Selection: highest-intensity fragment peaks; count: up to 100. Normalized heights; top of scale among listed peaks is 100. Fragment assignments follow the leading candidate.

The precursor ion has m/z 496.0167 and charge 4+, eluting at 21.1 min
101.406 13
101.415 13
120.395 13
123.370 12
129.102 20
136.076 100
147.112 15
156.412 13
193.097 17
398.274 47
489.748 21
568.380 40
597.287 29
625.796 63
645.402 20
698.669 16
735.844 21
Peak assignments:
y1+ +K	147.112
y9++	489.748
y11++ +SQ	597.287
y12++ +G	625.796
y14++ +GY	735.844
b4+	398.274
b6+ +IG	568.380
y1-H2O+	129.102
immonium Y	136.076
Putative peptide: KVAVIGYGSQGHAHALNMK
ID confidence: probable
Elemental formula: C87H141N27O24S
Calculated mass: 1980.0363 Da
Intensity explained: 75%
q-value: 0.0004
From protein: Ketol-acid reductoisomerase (NADP(+)) (ilvC, A0A4P9C686)
Protein's organism: Eubacterium maltosivorans

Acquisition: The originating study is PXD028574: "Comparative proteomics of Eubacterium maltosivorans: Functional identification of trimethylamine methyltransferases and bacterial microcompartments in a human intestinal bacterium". In terms of species, the sample is from Eubacterium maltosivorans. Conditions of this sample: material: cells; medium: basal medium with 2.5 g/L peptone and 2.5 g/L yeast extract; treatment: betaine; dose: 20 mM; time: late exponential phase. The proteins had been digested by trypsin. Instrument: Orbitrap Exploris 480 (fragmentation by HCD).